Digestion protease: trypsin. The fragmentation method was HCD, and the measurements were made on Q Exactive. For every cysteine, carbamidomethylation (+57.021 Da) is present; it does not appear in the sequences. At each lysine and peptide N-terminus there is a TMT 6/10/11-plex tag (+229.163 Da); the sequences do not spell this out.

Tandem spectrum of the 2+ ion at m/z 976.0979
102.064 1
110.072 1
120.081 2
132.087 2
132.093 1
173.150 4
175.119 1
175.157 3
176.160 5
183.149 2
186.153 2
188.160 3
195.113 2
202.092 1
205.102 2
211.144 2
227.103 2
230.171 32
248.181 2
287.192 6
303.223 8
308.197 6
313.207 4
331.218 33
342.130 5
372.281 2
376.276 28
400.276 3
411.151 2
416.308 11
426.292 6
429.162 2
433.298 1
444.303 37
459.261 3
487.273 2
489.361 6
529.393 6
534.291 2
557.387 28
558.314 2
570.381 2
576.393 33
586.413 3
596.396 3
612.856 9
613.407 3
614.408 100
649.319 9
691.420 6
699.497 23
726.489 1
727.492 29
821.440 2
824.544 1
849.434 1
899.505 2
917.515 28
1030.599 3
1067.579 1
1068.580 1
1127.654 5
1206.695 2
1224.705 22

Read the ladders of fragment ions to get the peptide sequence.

The 2+ precursor at m/z 976.0979 corresponds to a neutral mass of 1950.181 Da.

For the y series, read from the C-terminus and start from water plus a proton (19.018):
y1 376.276: +357.258 = K(+229.16)
y2 489.361: +113.085 = L/I
y3 576.393: +87.032 = S
y4 691.420: +115.027 = D
y6 917.515: +226.095 = a gap, perhaps E + P
y7 1030.599: +113.084 = L/I
y8 1127.654: +97.055 = P
y9 1224.705: +97.051 = P
How far from the last y ion to MH+? 726.48 = an unread stretch

The b series is read from the N-terminus and starts from a proton (1.007):
b1 331.218: +330.211 = T with the terminal +229.16
b2 444.303: +113.085 = L/I
b3 557.387: +113.084 = L/I
b4 614.408: +57.021 = G
b5 727.492: +113.084 = L/I
b6 824.544: +97.052 = P

From these steps alone: TLLGLPPL{226.095}DSLK. Leu and Ile weigh the same, so both are written L.

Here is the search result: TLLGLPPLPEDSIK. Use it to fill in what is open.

226.095 = PE (calculated 226.095)
Peptide mass: 1950.181 Da (calculated).

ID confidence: almost certain
Peak annotations: 376.276: y_1 +K, 489.361: y_2 +I, 576.393: y_3 +S, 691.420: y_4 +D, 917.515: y_6 +PE, 1030.599: y_7 +L, 1127.654: y_8 +P, 1224.705: y_9 +P, 612.856: y_9^2, 331.218: b_1 +T, 444.303: b_2 +L, 557.387: b_3 +L, 614.408: b_4 +G, 727.492: b_5 +L, 824.544: b_6 +P, 899.505: y_6-18, 1206.695: y_9-18, 426.292: b_2-18, 596.396: b_4-18, 303.223: a_1, 416.308: a_2, 529.393: a_3, 586.413: a_4, 699.497: a_5, 183.149: internal LP-28, 195.113: internal PP, 211.144: internal LP, 227.103: internal PE, 308.197: internal LPP, 342.130: internal PED, 429.162: internal PEDS, 534.291: internal PPLPE, 649.319: internal PPLPED, 230.171: tag ion